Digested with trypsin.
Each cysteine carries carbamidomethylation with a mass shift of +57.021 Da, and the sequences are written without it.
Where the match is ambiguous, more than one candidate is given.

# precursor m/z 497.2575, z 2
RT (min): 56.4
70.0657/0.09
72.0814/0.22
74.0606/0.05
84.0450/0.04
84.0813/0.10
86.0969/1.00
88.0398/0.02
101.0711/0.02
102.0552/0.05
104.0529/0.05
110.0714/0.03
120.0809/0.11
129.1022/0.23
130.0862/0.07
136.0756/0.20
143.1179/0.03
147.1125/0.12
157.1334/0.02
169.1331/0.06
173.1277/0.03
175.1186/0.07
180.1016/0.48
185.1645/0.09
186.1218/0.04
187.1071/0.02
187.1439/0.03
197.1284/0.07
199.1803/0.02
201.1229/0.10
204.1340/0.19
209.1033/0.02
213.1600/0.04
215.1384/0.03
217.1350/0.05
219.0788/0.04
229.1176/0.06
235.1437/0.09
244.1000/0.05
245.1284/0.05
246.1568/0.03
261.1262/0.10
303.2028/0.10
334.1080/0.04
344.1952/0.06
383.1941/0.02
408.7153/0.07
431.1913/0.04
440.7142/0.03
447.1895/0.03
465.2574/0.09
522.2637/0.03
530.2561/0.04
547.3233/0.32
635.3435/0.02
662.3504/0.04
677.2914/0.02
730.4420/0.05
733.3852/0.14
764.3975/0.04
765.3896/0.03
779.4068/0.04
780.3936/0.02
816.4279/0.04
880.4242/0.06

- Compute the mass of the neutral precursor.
  992.500 Da [(m/z − 1.00728) × 2].

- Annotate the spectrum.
  86.0969 imm L/I, 547.3233 y5, 129.1022 y1-H2O, 72.0814 imm V, 204.1340 y2, 733.3852 y7, 147.1125 y1, 120.0809 imm F, 261.1262 b2, 84.0813 imm K-NH3, 303.2028 y3, 465.2574 precursor-CH4SO++, 70.0657 imm P, 408.7153 y8-CH4SO++, 197.1284 b2-CH4SO, 130.0862 y1-NH3, 880.4242 y8, 344.1952 internal PFV, 245.1284 internal PF, 217.1350 internal PF-CO, 104.0529 imm M, 816.4279 y8-CH4SO, 662.3504 y6, 431.1913 internal ADPF, 334.1080 internal M[Oxidation]AD, 186.1218 y2-H2O, 219.0788 internal M[Oxidation]A, 440.7142 y8++, 447.1895 b4, 187.1071 y2-NH3, 383.1941 b4-CH4SO, 88.0398 imm D

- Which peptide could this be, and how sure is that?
  IM[Oxidation]ADPFVGK
Estimated confidence: confident

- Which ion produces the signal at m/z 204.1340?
  The peak at m/z 204.1340 is assigned to y2, which represents the last 2 residues (GK), charge 1+.

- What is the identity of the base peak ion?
  m/z 86.0969 is identified as imm L/I, representing the immonium ion of leucine or isoleucine.

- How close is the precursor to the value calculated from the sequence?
  Theory gives m/z 497.2573; the error is then +0.3 ppm.